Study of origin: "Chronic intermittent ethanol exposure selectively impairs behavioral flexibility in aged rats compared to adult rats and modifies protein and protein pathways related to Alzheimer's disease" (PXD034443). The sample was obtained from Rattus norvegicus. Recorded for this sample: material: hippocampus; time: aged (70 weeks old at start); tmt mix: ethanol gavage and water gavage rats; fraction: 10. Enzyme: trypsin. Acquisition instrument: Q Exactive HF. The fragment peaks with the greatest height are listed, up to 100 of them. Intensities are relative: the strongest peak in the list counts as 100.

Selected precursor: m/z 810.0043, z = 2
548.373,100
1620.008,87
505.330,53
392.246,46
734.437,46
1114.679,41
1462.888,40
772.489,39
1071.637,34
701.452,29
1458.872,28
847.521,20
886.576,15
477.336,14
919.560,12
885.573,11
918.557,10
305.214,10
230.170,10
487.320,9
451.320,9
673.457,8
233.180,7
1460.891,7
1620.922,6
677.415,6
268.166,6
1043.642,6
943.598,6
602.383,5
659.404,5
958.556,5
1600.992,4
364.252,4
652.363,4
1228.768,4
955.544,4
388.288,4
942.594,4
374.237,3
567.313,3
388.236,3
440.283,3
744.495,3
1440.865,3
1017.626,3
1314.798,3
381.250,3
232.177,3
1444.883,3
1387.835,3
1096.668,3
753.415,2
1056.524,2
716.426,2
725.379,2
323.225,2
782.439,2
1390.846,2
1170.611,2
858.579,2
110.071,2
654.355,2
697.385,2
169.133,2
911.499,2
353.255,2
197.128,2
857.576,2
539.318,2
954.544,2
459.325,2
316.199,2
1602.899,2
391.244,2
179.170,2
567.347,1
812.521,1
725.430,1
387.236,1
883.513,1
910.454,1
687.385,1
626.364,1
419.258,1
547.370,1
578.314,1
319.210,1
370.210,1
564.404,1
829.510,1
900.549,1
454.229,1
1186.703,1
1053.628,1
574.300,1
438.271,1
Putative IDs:
#1 (tmtpro)-SLPVAIGEPK(tmtpro)	99%
Chemical formula: C62[13C]14H129N13[15N]4O20
Share of listed intensity explained: 64%
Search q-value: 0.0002
From protein: N-terminal EF-hand calcium-binding protein 2 (Necab2, F1LQY6)
Residues: 238-247
Protein's organism: Rattus norvegicus
Observed mass: 1617.994 Da
Assignments: 169.133 int(PV-CO) | 197.128 int(PV) | 268.166 int(PVA) | 305.214 cleaved tag | 364.252 a1 | 381.250 int(LPVA) | 392.246 b1 | 438.271 int(PVAIG) | 451.320 y1 | 477.336 a2 | 487.320 b2-H2O | 505.330 b2 | 548.373 y2 | 567.313 int(PVAIGE) | 602.383 b3 | 659.404 y3-H2O | 673.457 a4 | 677.415 y3 | 701.452 b4 | 716.426 y4-H2O | 734.437 y4 | 744.495 a5 | 772.489 b5 | 829.510 y5-H2O | 847.521 y5 | 857.576 a6 | 885.573 b6 | 900.549 y6-H2O | 918.557 y6 | 919.560 y6 M+1 | 942.594 b7 | 1017.626 y7 | 1043.642 a8 | 1053.628 b8-H2O | 1071.637 b8 | 1096.668 y8-H2O | 1114.679 y8